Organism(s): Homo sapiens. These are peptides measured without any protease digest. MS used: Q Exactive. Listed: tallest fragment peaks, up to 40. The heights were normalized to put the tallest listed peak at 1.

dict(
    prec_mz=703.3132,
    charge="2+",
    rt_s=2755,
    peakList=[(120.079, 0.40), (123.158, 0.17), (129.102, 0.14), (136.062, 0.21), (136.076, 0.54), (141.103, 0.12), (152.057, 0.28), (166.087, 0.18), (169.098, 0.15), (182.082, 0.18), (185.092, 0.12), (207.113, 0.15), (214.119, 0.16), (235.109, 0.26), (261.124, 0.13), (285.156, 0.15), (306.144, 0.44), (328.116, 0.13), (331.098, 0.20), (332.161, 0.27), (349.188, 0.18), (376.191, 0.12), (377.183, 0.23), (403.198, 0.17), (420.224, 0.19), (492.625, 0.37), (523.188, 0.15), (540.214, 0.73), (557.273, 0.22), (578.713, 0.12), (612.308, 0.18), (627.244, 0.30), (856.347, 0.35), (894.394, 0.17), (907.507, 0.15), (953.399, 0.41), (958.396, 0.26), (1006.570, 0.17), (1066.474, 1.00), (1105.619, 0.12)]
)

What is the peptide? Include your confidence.
1. YAAAAPAYSPNM(ox)Y | secure

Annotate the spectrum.
136.08  immonium Y
182.08  y1
207.11  a2
214.12  AAA internal
235.11  b2
285.16  AAAA internal
306.14  b3
332.16  PAY internal
349.19  a4
377.18  b4
403.20  APAY internal
523.19  y4-NH3
540.21  y4
627.24  y5
958.40  y8